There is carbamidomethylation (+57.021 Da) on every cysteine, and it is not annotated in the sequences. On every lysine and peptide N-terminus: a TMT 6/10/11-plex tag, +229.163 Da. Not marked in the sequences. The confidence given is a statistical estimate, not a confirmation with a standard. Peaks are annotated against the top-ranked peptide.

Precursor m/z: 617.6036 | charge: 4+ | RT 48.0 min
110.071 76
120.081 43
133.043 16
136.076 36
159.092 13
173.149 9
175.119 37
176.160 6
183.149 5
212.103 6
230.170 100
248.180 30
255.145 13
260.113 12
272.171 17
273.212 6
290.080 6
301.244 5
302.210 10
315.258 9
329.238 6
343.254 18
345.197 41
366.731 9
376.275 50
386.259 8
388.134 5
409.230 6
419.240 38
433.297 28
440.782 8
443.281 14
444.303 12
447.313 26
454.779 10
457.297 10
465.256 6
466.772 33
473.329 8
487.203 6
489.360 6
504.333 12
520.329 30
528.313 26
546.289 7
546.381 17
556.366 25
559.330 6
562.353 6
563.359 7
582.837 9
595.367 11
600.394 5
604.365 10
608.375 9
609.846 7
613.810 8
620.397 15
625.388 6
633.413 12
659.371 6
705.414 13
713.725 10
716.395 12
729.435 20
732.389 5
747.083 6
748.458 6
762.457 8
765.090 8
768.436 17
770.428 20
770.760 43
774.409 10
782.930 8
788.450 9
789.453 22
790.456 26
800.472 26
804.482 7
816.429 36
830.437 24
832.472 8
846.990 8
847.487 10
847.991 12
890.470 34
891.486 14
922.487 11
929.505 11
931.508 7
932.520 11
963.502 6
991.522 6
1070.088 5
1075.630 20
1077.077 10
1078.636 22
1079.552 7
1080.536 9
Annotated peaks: immonium F at 120.081 | immonium C(cam) at 133.043 | y_1 at 175.119 | tag ion at 230.170 | a_1 at 301.244 | y_3^2 at 302.210 | b_1 at 329.238 | y_4^2 at 366.731 | b_2 at 386.259 | b_3 at 457.297 | y_6^2 at 466.772 | b_4 at 604.365 | b_5 at 705.414 | y_15^3 at 713.725 | b_10^2 at 768.436 | y_9-NH3^2 at 774.409 | y_9^2 at 782.930 | b_6 at 804.482 | y_15^2 at 1070.088
Top hit: VGAFTVVCKDAEEAKR
Certainty: 99%
Calculated mass: 2466.3873 Da | Error: -0.8 ppm | Intensity explained: 23% | Bond coverage: 11 of 15 | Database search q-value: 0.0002 | Protein: Aspartate aminotransferase, mitochondrial (Got2, P05202) | Location: 288-303 | Organism: Mus musculus
Probably mixed in: SEIGIAMGSGTAVAK (3+), giving y_1 at 376.275 | y_2 at 447.313 | y_3 at 546.381 | b_3 at 559.330 | b_5 at 729.435 | b_6 at 800.472 | b_7 at 931.508

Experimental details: The sample was taken from Mus musculus. Recorded for this sample: strain: C57BL/6N; sex: male and female mixed in TMT set. The digest was prepared with trypsin. Acquisition: HCD on Orbitrap Exploris 240.